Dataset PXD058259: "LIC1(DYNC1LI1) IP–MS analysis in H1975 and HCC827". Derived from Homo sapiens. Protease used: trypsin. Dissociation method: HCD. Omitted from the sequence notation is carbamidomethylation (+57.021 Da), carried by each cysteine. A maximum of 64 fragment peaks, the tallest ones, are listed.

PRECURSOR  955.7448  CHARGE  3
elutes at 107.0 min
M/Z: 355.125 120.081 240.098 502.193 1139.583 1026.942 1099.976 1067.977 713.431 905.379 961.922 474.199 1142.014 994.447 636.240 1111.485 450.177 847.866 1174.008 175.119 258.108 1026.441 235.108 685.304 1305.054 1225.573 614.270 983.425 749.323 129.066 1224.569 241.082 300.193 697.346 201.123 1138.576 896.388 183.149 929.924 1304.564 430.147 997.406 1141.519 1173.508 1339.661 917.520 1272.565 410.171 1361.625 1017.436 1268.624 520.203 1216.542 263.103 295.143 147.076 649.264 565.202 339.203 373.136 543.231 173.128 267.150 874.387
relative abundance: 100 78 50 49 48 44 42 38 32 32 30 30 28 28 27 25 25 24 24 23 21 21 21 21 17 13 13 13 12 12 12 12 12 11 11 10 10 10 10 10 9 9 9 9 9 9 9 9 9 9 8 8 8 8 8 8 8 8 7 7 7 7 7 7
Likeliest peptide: EQDFFFELDAM[Oxidation]DHLQSFIADCDR
Match confidence: 99%
Formula: C125H177N31O43S2
Bond coverage: 18 of 22
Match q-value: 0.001
Protein: Putative RNA-binding protein Luc7-like 2 (LUC7L2, Q9Y383)
Taxon: Homo sapiens
Measured neutral mass: 2864.213 Da
Residues the ladder does not order: E1-Q2, A10-D12, C21-D22
Peak annotations:
120.081 → immonium F
175.119 → y1
235.108 → internal SF
240.098 → b2-18
241.082 → b2-17
258.108 → b2
263.103 → internal DF
267.150 → internal FF-28
295.143 → internal FF
355.125 → b3-18
373.136 → b3
410.171 → internal DFF
450.177 → y3
502.193 → b4-18
520.203 → b4
565.202 → y4
636.240 → y5
649.264 → b5-18
749.323 → y6
847.866 → y14^2
896.388 → y7
905.379 → y15^2
929.924 → y16-64^2
961.922 → y16^2
983.425 → y8
994.447 → y17-64^2
1017.436 → y17-18^2
1026.441 → y17^2
1026.942 → y17^2 iso1
1067.977 → y18-64^2
1099.976 → y18^2
1111.485 → y9
1141.519 → y19-64^2
1142.014 → b19-18^2
1173.508 → y19^2
1174.008 → y19^2 iso1
1224.569 → y10
1225.573 → y10 iso1
1272.565 → y21-64^2
1304.564 → y21^2
1361.625 → y11